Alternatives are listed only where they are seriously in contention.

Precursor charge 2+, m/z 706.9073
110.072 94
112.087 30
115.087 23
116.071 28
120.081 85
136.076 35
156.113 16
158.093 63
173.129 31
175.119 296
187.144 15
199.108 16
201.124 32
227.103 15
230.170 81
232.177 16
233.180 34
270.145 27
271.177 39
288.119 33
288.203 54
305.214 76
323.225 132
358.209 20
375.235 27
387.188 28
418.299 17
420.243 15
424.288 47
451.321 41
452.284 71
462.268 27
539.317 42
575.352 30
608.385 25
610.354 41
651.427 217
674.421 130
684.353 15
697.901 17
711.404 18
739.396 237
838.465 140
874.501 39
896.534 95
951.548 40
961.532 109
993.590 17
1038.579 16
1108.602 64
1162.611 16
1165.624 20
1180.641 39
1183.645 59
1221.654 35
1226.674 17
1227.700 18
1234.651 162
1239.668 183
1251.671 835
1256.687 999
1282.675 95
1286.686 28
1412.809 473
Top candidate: (tmtpro)-FSAEVLSSLR [0.99]
Monoisotopic mass: 1411.7996 Da
Error: +0.3 ppm
Matched intensity: 38%
Source protein: NLR family member X1 (NLRX1, Q86UT6)
Species: Homo sapiens
Neutral mass: 1411.800 Da
Residues whose order the peaks leave open: none
Fragment assignments:
110.072 94 unknown
112.087 30 immonium R-17
115.087 23 unknown
116.071 28 unknown
120.081 85 immonium F
136.076 35 unknown
156.113 16 unknown
158.093 63 y_1-17
173.129 31 unknown
175.119 296 y_1
187.144 15 unknown
199.108 16 unknown
201.124 32 unknown
227.103 15 unknown
230.170 81 unknown
232.177 16 unknown
233.180 34 unknown
270.145 27 unknown
271.177 39 y_2-17
288.119 33 internal SAE
288.203 54 y_2
305.214 76 intact tag
323.225 132 unknown
358.209 20 y_3-17
375.235 27 y_3
387.188 28 internal SAEV
418.299 17 unknown
420.243 15 unknown
424.288 47 a_1
451.321 41 unknown
452.284 71 b_1
462.268 27 y_4
539.317 42 b_2
575.352 30 y_5
608.385 25 unknown
610.354 41 b_3
651.427 217 unknown
674.421 130 y_6
684.353 15 unknown
697.901 17 precursor-18^2
711.404 18 a_4
739.396 237 b_4
838.465 140 b_5
874.501 39 y_8
896.534 95 unknown
951.548 40 b_6
961.532 109 y_9
993.590 17 unknown
1038.579 16 b_7
1108.602 64 unknown
1162.611 16 unknown
1165.624 20 unknown
1180.641 39 unknown
1183.645 59 unknown
1221.654 35 unknown
1226.674 17 unknown
1227.700 18 unknown
1234.651 162 unknown
1239.668 183 unknown
1251.671 835 unknown
1256.687 999 unknown
1282.675 95 unknown
1286.686 28 unknown
1412.809 473 precursor

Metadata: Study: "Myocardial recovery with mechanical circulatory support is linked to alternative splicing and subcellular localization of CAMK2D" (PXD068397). Taxonomy: Homo sapiens. Protein digestion was performed with trypsin. For these measurements the instrument was Q Exactive HF-X. Where isotope peaks gave a fragment's charge, it was converted to its singly charged m/z.